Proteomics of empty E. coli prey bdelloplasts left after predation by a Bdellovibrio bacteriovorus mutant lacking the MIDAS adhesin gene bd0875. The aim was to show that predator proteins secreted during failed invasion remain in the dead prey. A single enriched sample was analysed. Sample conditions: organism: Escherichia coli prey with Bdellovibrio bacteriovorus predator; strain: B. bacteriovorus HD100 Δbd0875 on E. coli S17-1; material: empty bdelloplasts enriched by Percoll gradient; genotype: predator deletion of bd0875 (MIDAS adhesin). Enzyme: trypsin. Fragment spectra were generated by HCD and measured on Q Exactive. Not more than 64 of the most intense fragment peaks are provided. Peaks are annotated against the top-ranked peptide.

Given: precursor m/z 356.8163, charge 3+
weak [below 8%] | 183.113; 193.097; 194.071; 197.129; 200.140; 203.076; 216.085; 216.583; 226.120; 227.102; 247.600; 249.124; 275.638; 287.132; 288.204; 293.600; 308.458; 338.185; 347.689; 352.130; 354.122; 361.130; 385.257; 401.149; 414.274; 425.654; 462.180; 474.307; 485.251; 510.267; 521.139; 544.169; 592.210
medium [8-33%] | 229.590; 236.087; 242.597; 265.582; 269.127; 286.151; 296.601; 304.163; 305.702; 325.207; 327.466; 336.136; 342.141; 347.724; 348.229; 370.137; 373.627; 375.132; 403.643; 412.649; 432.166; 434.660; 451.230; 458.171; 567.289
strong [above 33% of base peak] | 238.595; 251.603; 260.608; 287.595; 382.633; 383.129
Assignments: nothing assigned
Match: not identified
Measured neutral mass: 1067.427 Da